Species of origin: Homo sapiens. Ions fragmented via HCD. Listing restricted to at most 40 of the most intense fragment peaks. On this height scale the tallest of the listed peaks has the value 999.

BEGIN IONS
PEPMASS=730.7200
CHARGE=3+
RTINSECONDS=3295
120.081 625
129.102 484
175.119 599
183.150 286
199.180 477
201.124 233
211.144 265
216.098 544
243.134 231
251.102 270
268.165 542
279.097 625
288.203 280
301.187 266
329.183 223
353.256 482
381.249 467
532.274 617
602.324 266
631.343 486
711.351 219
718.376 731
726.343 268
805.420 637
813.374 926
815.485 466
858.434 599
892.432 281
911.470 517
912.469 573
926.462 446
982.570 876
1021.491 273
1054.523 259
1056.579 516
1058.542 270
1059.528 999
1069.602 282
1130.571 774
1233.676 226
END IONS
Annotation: 175.119 y1, 288.203 y2, 532.274 y4, 631.343 y5, 718.376 y6, 805.420 y7, 892.432 y8, 1021.491 y9, 858.434 b7, 1056.579 b9, 120.081 imm F
Sequence: KLDPFQEVVLESSSVDELR (90%)
Molecular formula: C96H156N24O34
Error: +7.6 ppm
Intensity explained: 31%
Cleavages seen: 10 of 18
Taxon: Homo sapiens
Observed mass: 2189.138 Da